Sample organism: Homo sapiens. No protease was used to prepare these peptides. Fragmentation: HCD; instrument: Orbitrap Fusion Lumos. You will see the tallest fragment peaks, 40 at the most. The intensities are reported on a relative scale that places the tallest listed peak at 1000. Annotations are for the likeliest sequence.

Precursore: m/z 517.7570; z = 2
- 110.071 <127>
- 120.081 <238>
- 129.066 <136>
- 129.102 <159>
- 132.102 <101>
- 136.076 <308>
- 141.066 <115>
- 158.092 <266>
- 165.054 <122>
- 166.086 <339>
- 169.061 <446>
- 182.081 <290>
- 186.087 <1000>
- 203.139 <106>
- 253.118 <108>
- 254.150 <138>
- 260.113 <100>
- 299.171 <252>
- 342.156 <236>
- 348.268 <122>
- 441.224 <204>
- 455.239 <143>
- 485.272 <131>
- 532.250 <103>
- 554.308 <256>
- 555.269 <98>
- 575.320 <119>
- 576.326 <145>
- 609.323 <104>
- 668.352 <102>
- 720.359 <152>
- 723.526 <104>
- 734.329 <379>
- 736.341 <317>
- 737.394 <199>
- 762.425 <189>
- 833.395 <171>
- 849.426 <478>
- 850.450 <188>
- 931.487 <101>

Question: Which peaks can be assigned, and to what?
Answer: y1 +Y = 182.08; y4 +HVN = 532.25; y6 +GF = 736.34; y7 +L = 849.43; b2 +GQ = 186.09; b3 +L = 299.17; b2-NH3 = 169.06; a2 = 158.09; int(GFH) = 342.16; int(GFHV) = 441.22; int(LGFH) = 455.24; immonium H = 110.07; immonium F = 120.08; immonium Y = 136.08

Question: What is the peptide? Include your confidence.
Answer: GQLGFHVNY
How sure: very strong, 99%
Next best: none

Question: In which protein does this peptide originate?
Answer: Signal-induced proliferation-associated 1-like protein 1 (SIPA1L1, O43166), residues 962 to 970.